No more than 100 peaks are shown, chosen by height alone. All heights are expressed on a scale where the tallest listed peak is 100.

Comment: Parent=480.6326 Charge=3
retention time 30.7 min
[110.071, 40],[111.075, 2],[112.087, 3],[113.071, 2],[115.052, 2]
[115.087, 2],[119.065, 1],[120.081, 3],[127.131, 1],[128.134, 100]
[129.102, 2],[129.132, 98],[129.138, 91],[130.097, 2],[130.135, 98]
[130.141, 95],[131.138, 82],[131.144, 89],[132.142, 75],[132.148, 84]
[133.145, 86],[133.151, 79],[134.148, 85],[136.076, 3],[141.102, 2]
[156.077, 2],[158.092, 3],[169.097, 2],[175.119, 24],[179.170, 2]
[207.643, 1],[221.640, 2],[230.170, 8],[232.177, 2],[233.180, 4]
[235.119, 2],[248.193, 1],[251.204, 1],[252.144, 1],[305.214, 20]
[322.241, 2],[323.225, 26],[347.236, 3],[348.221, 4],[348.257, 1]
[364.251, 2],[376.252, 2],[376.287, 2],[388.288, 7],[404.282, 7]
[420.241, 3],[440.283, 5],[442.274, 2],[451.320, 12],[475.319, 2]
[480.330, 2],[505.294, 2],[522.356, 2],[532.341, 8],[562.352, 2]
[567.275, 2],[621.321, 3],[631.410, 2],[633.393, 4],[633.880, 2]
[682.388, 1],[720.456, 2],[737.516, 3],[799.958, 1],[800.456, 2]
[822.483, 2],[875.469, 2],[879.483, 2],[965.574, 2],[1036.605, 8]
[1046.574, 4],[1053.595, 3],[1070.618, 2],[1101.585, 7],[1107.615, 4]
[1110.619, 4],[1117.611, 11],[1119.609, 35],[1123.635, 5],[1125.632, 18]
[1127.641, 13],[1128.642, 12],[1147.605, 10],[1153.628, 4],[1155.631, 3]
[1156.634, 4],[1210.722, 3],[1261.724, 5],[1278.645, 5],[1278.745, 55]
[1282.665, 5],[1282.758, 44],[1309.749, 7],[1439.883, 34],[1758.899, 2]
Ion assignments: y1 +R = 175.119, y6 = 965.574, y7 +A = 1036.605, b1 +(+304.21)-V = 404.282, b2 +A = 475.319, b3 +G = 532.341, b4 +V = 631.410, b7++ +SK(+304.21)D = 633.393, y1-NH3 = 158.092, a1 = 376.287, precursor = 1439.883, Imm-R-NH3 = 112.087, tag ion = 305.214, reporter = 127.131, reporter = 128.134, reporter = 129.132, reporter = 129.138, reporter = 130.135, reporter = 130.141, reporter = 131.138, reporter = 131.144, reporter = 132.142, reporter = 132.148, reporter = 133.145, reporter = 133.151, reporter = 134.148
Peptide: (+304.21)-VAGVSK(+304.21)DR (90%)
Modified residues: a TMTpro tag on the N-terminus and a TMTpro tag on K6
Explained intensity: 72%
Cleavages seen: 5 of 7
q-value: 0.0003

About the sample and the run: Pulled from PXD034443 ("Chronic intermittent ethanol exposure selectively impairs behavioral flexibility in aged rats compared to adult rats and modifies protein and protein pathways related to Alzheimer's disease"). Sample: Rattus norvegicus. Protease for the digest: trypsin. These spectra were measured on Q Exactive HF.